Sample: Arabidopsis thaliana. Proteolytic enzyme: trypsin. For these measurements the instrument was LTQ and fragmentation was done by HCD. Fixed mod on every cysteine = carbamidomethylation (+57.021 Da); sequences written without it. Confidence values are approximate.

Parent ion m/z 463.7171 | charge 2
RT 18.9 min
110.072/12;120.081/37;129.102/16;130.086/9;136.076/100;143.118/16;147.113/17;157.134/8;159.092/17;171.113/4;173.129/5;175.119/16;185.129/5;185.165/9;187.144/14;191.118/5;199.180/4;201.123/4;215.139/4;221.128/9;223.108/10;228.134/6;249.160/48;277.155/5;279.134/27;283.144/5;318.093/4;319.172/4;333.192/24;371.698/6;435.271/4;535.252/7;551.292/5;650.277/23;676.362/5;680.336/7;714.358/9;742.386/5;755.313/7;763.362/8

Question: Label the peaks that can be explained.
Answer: 147.113 (y1 +K); 333.192 (y2 +W); 535.252 (y4 +SD); 650.277 (y5 +D); 763.362 (y6 +I); 277.155 (b2 +YI); 129.102 (y1-H2O); 130.086 (y1-NH3); 249.160 (a2); 318.093 (int DSD); 136.076 (Imm-Y); 159.092 (Imm-W)

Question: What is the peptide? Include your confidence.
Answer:
  YIDSDWK, probability 0.99

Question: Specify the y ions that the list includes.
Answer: y1, y2, y4, y5 and y6.